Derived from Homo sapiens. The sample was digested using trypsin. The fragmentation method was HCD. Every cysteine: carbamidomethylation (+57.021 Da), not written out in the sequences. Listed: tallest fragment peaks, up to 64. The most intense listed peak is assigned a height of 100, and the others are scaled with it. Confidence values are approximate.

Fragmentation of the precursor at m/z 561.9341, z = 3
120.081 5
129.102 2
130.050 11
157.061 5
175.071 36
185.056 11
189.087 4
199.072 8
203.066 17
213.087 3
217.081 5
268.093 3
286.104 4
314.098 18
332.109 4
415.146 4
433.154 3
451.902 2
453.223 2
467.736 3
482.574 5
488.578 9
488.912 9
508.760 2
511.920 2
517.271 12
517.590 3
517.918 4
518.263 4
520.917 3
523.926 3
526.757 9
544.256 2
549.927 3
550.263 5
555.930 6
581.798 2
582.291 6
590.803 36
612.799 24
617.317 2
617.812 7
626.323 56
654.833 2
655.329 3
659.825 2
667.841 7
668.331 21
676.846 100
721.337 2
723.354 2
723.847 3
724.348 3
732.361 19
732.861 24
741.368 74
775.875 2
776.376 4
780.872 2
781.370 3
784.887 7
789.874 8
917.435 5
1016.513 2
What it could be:
1) DSETAFVSRNRNCK (very strong, 99%)
Precursor error: +0.6 ppm
Matched intensity: 78%
Source protein: Zinc finger protein 518A (ZNF518A, Q6AHZ1)
Assignments:
* 120.081 = F immonium
* 129.102 = y1-18
* 175.071 = a2
* 185.056 = b2-18
* 189.087 = SE-28 internal
* 199.072 = SE-18 internal
* 203.066 = b2
* 217.081 = SE internal
* 314.098 = b3-18
* 332.109 = b3
* 415.146 = b4-18
* 433.154 = b4
* 467.736 = y7^2+
* 508.760 = y8-17^2+
* 517.271 = y8^2+
* 555.930 = p-18^3+
* 581.798 = y9-18^2+
* 582.291 = y9-17^2+
* 590.803 = y9^2+
* 617.317 = y10-18^2+
* 617.812 = y10-17^2+
* 626.323 = y10^2+
* 667.841 = y11-18^2+
* 668.331 = y11-17^2+
* 676.846 = y11^2+
* 732.361 = y12-18^2+
* 732.861 = y12-17^2+
* 741.368 = y12^2+
* 775.875 = y13-18^2+
* 776.376 = y13-17^2+
* 784.887 = y13^2+
* 917.435 = y7-17
* 1016.513 = y8-17